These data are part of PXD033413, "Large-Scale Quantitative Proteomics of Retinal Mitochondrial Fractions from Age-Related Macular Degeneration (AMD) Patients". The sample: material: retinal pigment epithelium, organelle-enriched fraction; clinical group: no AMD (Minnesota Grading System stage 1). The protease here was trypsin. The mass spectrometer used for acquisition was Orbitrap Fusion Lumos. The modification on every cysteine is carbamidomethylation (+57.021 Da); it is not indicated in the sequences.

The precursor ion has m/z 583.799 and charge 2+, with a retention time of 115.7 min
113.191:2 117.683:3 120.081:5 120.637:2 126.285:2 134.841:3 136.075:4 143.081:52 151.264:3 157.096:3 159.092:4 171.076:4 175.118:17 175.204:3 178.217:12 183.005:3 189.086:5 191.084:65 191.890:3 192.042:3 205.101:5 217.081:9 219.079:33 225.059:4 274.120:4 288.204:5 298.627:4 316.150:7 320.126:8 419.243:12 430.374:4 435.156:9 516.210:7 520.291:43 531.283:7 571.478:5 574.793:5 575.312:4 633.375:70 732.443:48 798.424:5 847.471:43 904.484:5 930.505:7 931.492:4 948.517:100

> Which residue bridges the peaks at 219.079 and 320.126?
The match is threonine (T): gap 101.047, residue mass 101.048.

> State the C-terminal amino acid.
Arginine, i.e. R.

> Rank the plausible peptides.
SMTDVLTMLR
Match probability: 99%

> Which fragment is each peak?
948.517,y8
633.375,y5
191.084,a2
732.443,y6
847.471,y7
520.291,y4
219.079,b2
175.118,y1
419.243,y3
217.081,TD internal
435.156,b4
320.126,b3
316.150,TDV internal
516.210,b5-H2O
531.283,y9-H2O++
930.505,y8-H2O
288.204,y2
189.086,TD-CO internal
574.793,precursor-H2O++
931.492,y8-NH3

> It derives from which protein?
Sickle tail protein homolog (KIAA1217, Q5T5P2), residues 809 to 818.

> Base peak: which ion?
m/z 948.517, ion y8, the last 8 residues (TDVLTMLR), charge 1+.

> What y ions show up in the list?
y1, y2, y3, y4, y5, y6, y7 and y8.